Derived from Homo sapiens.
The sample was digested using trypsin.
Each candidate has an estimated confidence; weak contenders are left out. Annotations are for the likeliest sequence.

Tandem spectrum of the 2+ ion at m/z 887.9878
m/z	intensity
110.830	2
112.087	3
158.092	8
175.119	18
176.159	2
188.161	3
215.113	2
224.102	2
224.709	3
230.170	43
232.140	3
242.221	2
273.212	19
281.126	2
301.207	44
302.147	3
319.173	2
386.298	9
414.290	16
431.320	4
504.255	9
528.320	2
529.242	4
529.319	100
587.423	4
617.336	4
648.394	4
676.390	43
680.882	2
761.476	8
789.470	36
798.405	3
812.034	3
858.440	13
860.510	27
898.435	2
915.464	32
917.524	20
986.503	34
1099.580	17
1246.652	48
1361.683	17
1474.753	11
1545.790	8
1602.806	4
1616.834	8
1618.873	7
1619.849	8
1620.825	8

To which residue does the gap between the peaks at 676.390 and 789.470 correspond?
A gap of 113.080 fits leucine or isoleucine (L/I), residue mass 113.084.

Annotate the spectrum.
175.119	y1 +R
232.140	y2 +G
319.173	y3 +S
504.255	y6 +GGA
617.336	y7 +L
858.440	y10 +PGS
915.464	y11 +G
986.503	y12 +A
1099.580	y13 +L
1246.652	y14 +F
1361.683	y15 +D
1474.753	y16 +L
301.207	b1 +[TMT6plex]-A
414.290	b2 +L
529.319	b3 +D
676.390	b4 +F
789.470	b5 +L
860.510	b6 +A
917.524	b7 +G
158.092	y1-NH3
215.113	y2-NH3
302.147	y3-NH3
898.435	y11-NH3
273.212	a1
386.298	a2
648.394	a4
761.476	a5
112.087	imm(R-NH3)
230.170	whole tag

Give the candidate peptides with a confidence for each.
[TMT6plex]-ALDFLAGPGSLGGASGR
Est. probability: 99%
Competing matches: none

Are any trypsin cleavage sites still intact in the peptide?
Zero missed sites.

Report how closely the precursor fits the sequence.
Since the calculated m/z is 887.9861, the error works out to +1.9 ppm.